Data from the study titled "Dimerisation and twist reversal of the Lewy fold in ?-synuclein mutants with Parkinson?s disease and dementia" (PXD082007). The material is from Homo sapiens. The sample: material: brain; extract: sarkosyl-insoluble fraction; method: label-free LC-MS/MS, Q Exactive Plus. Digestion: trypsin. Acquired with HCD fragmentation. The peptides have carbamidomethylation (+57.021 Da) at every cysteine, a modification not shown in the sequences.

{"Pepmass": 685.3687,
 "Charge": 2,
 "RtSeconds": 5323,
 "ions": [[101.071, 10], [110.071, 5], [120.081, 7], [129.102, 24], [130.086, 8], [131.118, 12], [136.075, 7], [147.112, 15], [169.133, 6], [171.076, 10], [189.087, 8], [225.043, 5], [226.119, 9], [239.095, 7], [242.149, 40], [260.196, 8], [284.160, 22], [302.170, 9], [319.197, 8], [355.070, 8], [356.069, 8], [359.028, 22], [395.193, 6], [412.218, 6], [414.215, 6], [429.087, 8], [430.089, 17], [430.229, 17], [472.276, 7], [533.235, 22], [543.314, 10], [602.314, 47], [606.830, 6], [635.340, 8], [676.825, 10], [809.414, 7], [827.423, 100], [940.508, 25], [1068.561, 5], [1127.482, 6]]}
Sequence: STLQLPQPEGATK, 0.99
Formula: C59H100N16O21 | Monoisotopic mass: 1368.7249 Da | Explained intensity: 68% | Bonds covered: 7 of 12 | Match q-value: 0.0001 | Precursor neutral mass: 1368.723 Da | Order not shown by the fragments: S1-T2, P6-Q7, P8-G10, A11-T12
Peak assignments:
Imm-Q: 101.071
y1-H2O: 129.102
y1-NH3: 130.086
y1: 147.112
b2-H2O: 171.076
b2: 189.087
int. PQ: 226.119
int. LQ: 242.149
b3-H2O: 284.160
b3: 302.170
y3: 319.197
b4-H2O: 412.218
y8++: 414.215
b4: 430.229
b5: 543.314
y6: 602.314
y8-H2O: 809.414
y8: 827.423
y9: 940.508
y10: 1068.561